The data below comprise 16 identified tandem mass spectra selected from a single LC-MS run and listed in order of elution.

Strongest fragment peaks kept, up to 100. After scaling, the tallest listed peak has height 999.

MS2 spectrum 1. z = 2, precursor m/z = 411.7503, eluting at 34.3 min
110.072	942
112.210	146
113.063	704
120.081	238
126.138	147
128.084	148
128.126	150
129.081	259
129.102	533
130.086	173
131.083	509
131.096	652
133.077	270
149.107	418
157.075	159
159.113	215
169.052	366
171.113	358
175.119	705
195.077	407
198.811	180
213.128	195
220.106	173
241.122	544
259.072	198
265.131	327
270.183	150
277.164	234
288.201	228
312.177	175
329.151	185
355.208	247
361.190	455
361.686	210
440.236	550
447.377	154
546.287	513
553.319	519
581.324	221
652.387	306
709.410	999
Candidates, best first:
* IGVIQHR: very high, 99%
Peak annotations: 110.07 [H immonium], 171.11 [b2], 175.12 [y1], 270.18 [b3], 277.16 [y4^2+], 312.18 [y2], 355.21 [y6^2+], 440.24 [y3], 553.32 [y4], 652.39 [y5], 709.41 [y6]

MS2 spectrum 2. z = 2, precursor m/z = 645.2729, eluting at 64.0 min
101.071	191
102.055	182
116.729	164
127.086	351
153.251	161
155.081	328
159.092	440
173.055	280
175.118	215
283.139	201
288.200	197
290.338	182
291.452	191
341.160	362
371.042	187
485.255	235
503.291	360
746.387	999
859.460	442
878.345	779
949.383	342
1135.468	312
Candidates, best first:
* GPWAGSDEDEAR: high, 90%
Peak annotations: 102.06 [E immonium], 127.09 [a2], 155.08 [b2], 159.09 [W immonium], 175.12 [y1], 341.16 [b3], 878.35 [y8], 949.38 [y9], 1135.47 [y10]

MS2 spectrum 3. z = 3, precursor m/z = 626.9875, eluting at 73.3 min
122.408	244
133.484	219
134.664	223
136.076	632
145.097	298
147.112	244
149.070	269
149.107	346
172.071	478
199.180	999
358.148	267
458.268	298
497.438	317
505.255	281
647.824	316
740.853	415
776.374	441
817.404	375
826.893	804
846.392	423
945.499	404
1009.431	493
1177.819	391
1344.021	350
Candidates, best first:
* ILTAGEGYEKPNDGSTVK: high, 90%
Peak annotations: 136.08 [Y immonium], 147.11 [y1], 199.18 [a2], 647.82 [y12^2+], 740.85 [y14^2+], 776.37 [y15^2+], 817.40 [y8], 826.89 [y16^2+], 945.50 [y9]

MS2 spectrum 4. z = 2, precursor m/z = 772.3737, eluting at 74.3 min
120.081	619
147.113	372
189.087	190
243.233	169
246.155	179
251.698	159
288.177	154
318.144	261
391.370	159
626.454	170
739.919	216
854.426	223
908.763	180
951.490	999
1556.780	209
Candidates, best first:
* STFEQPHVEGDAVK: high, 90%
Peak annotations: 120.08 [F immonium], 147.11 [y1], 189.09 [b2], 318.14 [b3-H2O], 854.43 [y8], 951.49 [y9]

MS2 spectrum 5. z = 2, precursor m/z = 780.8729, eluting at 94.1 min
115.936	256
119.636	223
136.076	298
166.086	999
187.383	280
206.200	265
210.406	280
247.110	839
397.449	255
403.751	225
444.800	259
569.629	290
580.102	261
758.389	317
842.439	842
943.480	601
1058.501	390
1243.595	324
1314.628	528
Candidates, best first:
* VM[Oxidation]ANADTPEDALAAR: high, 90%
Peak annotations: 247.11 [b2], 842.44 [y8], 943.48 [y9], 1058.50 [y10], 1243.60 [y12], 1314.63 [y13]

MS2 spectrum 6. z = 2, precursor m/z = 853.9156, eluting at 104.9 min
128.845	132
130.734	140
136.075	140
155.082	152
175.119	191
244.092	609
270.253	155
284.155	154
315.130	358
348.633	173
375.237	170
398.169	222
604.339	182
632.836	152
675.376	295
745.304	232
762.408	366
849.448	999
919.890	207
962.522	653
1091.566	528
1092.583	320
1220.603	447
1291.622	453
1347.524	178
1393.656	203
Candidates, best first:
* AGDATAEELSSATQVTR: very high, 99%
Peak annotations: 175.12 [y1], 244.09 [b3], 315.13 [b4], 375.24 [y3], 398.17 [b5-H2O], 604.34 [y5], 675.38 [y6], 745.30 [b8], 762.41 [y7], 849.45 [y8], 962.52 [y9], 1091.57 [y10], 1220.60 [y11]

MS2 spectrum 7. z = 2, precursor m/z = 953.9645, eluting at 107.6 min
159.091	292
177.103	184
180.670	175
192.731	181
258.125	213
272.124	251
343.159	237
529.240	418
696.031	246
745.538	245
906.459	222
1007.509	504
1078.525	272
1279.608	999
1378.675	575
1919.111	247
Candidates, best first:
* EAAWAVSNATSGGTSEQIK: high, 90%
Peak annotations: 159.09 [W immonium], 258.13 [AW internal], 272.12 [b3], 529.24 [b5], 906.46 [y9], 1007.51 [y10], 1078.53 [y11], 1279.61 [y13], 1378.68 [y14]

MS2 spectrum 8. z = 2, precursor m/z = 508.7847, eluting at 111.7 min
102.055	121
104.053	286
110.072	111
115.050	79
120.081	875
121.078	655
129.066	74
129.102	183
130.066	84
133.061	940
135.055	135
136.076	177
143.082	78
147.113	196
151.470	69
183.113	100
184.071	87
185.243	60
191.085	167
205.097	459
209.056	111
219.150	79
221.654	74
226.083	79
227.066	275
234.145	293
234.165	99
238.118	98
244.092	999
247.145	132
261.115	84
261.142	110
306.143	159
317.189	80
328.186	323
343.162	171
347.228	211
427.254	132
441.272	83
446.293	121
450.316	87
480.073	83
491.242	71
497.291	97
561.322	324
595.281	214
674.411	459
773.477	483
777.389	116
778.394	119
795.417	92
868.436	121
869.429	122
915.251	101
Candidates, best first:
* DQVIDVISK: very high, 99%
Peak annotations: 129.10 [y1-H2O], 147.11 [y1], 226.08 [b2-H2O], 227.07 [b2-NH3], 234.15 [y2], 244.09 [b2], 328.19 [VID internal], 343.16 [b3], 347.23 [y3], 427.25 [VIDV internal], 441.27 [IDVI internal], 446.29 [y4], 561.32 [y5], 674.41 [y6], 773.48 [y7]

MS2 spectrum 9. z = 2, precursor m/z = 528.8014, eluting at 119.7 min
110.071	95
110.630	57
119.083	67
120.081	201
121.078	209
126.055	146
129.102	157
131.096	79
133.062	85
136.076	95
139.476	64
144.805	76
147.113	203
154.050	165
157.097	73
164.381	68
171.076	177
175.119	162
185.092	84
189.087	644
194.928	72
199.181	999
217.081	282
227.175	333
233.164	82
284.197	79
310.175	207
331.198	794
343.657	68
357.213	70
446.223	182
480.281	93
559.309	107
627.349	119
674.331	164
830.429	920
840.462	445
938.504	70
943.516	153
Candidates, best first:
* IIGVDIDPSK: very high, 99%
Peak annotations: 129.10 [y1-H2O], 147.11 [y1], 157.10 [GV internal], 185.09 [PS internal], 199.18 [a2], 227.18 [b2], 284.20 [b3], 331.20 [y3], 446.22 [y4], 480.28 [b5-H2O], 559.31 [y5], 674.33 [y6], 830.43 [y8], 943.52 [y9]

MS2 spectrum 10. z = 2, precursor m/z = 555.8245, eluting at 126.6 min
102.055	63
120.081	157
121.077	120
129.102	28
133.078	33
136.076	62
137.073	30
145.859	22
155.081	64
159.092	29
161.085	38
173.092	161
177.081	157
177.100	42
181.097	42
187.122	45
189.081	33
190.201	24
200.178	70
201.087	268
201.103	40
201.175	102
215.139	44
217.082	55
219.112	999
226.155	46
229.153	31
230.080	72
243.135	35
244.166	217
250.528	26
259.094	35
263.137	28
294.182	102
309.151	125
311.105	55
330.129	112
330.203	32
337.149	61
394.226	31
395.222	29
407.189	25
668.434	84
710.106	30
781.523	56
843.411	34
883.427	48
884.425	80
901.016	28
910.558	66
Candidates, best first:
* AEEILPTIPK: high, 90%
Peak annotations: 102.06 [E immonium], 129.10 [y1-H2O], 173.09 [a2], 201.09 [b2], 226.16 [y2-H2O], 244.17 [y2], 330.13 [b3], 668.43 [y6], 781.52 [y7], 910.56 [y8]

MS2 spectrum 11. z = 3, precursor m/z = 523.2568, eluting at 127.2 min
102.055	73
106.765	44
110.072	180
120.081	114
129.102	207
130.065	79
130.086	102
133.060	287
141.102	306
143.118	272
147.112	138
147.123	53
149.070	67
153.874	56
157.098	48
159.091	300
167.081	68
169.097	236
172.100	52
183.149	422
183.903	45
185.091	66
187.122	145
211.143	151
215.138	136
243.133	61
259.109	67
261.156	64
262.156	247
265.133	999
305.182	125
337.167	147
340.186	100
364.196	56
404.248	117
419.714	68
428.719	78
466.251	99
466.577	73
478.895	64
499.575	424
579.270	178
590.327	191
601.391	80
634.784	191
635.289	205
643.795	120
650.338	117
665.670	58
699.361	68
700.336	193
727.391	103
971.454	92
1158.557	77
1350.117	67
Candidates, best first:
* APIEWDEHWVGTK: very high, 99%
Peak annotations: 102.06 [E immonium], 110.07 [H immonium], 129.10 [y1-H2O], 130.09 [y1-NH3], 141.10 [a2], 147.11 [y1], 159.09 [W immonium], 169.10 [b2], 305.18 [y3], 340.19 [PIE internal], 364.20 [y6^2+], 404.25 [y4], 419.71 [y7-H2O^2+], 428.72 [y7^2+], 499.58 [y12^3+], 579.27 [y9^2+], 590.33 [y5], 634.78 [y10-H2O^2+], 635.29 [y10-H2O^2+ M+1], 643.80 [y10^2+], 700.34 [y11^2+], 727.39 [y6], 971.45 [y8]

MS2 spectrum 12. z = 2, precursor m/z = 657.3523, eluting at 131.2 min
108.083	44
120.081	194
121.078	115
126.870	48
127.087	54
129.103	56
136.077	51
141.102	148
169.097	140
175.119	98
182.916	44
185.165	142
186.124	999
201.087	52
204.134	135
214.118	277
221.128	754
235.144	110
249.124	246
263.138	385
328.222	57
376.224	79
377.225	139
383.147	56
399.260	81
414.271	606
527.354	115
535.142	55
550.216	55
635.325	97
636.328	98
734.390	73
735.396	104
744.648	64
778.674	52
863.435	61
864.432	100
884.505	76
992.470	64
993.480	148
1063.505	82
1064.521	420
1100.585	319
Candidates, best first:
* NVSEDEILPLGK: high, 90%
Peak annotations: 129.10 [y1-H2O], 186.12 [a2], 204.13 [y2], 214.12 [b2], 414.27 [y4], 527.35 [y5], 884.51 [y8], 1100.59 [y10]

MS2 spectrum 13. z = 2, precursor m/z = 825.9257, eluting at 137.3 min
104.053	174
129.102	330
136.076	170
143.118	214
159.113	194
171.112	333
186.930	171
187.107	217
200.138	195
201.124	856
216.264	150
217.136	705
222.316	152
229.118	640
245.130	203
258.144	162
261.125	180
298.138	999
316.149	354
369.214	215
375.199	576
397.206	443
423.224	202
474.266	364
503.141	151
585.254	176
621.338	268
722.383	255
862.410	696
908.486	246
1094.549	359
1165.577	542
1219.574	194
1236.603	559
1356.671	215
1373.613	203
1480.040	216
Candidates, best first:
* DISVAAGESVTFVNNK: very high, 99%
Peak annotations: 129.10 [y1-H2O], 143.12 [VA-CO internal], 159.11 [SV-CO internal], 171.11 [VA internal], 187.11 [SV internal], 201.12 [a2], 229.12 [b2], 258.14 [SVA internal], 298.14 [b3-H2O], 316.15 [b3], 375.20 [y3], 397.21 [b4-H2O], 474.27 [y4], 621.34 [y5], 722.38 [y6], 908.49 [y8], 1094.55 [y10], 1165.58 [y11], 1219.57 [y12-NH3], 1236.60 [y12]

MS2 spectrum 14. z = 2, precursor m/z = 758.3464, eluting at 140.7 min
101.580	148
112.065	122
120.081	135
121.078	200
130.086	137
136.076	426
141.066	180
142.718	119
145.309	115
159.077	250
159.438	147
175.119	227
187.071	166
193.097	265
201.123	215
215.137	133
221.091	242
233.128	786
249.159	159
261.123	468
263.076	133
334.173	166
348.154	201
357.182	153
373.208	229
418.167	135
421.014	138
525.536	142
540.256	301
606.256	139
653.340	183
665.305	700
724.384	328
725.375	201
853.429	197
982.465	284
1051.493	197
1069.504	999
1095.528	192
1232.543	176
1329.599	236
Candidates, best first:
* GEPYSEEAISFMR: very high, 99%
Peak annotations: 120.08 [F immonium], 136.08 [Y immonium], 159.08 [a2], 175.12 [y1], 187.07 [b2], 201.12 [IS internal], 233.13 [PY-CO internal], 261.12 [PY internal], 348.15 [PYS internal], 540.26 [y4], 653.34 [y5], 665.31 [y11^2+], 724.38 [y6], 853.43 [y7], 982.47 [y8], 1051.49 [y9-H2O], 1069.50 [y9], 1232.54 [y10], 1329.60 [y11]

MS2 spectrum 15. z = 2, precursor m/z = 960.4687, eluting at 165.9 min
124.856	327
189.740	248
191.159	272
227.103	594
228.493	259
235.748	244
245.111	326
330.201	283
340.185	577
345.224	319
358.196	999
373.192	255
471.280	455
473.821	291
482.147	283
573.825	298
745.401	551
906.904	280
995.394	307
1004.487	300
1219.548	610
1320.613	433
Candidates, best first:
* [Acetyl]-TTLLETSEEEPTMAVAR: high, 90%
Peak annotations: 227.10 [b2-H2O], 245.11 [b2], 330.20 [a3], 340.19 [b3-H2O], 345.22 [y3], 358.20 [b3], 373.19 [MAVA internal], 471.28 [b4], 745.40 [y7], 1219.55 [y11], 1320.61 [y12]

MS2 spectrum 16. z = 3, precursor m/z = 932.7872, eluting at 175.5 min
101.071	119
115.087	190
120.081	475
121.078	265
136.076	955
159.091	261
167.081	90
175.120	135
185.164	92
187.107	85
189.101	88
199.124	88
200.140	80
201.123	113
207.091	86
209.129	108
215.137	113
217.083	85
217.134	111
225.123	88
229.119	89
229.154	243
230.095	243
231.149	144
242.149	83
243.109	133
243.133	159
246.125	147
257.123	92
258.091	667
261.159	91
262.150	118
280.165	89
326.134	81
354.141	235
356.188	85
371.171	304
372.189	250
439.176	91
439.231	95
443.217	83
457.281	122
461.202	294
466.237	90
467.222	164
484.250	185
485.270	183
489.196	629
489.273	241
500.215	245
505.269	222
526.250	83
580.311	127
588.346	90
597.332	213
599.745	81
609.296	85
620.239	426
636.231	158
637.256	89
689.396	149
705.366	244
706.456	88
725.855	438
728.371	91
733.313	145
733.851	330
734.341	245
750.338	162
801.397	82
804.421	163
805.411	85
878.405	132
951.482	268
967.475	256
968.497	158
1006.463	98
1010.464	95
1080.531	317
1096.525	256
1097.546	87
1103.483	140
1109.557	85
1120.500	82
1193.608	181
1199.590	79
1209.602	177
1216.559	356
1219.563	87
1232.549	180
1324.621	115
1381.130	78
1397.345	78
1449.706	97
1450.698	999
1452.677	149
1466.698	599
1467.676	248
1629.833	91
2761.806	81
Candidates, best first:
* QVDYMIQQNLIPC[Carbamidomethyl]IEFDTVGAVSR: high, 90%
Peak annotations: 101.07 [a1], 120.08 [F immonium], 136.08 [Y immonium], 175.12 [y1], 200.14 [a2], 262.15 [y2], 326.13 [b3-NH3], 371.17 [IPC[Carbamidomethyl] internal], 484.25 [IQQN internal], 489.20 [b4-NH3], 489.27 [y5], 500.22 [PC[Carbamidomethyl]IE internal], 588.35 [y6], 620.24 [b5-NH3], 637.26 [b5], 689.40 [y7], 725.86 [y13^2+], 733.31 [b6-NH3], 750.34 [b6], 804.42 [y8], 878.41 [b7], 951.48 [y9], 1006.46 [b8], 1080.53 [y10], 1103.48 [b9-NH3], 1120.50 [b9], 1193.61 [y11], 1216.56 [b10-NH3], 1450.70 [y13]

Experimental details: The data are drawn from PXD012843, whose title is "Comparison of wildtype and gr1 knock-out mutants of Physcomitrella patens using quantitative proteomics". Material from Physcomitrium patens was analysed. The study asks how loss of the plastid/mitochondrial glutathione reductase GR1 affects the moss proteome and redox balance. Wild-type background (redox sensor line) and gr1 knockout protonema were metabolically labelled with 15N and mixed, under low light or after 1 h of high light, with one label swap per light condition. Conditions of this sample: material: protonema; treatment: high light; time: 1 h; mixed genotypes: wild type background (plastid roGFP2 sensor line) and gr1 knockout. Proteins were proteolysed with trypsin. The fragmentation method was HCD, and the measurements were made on Q Exactive.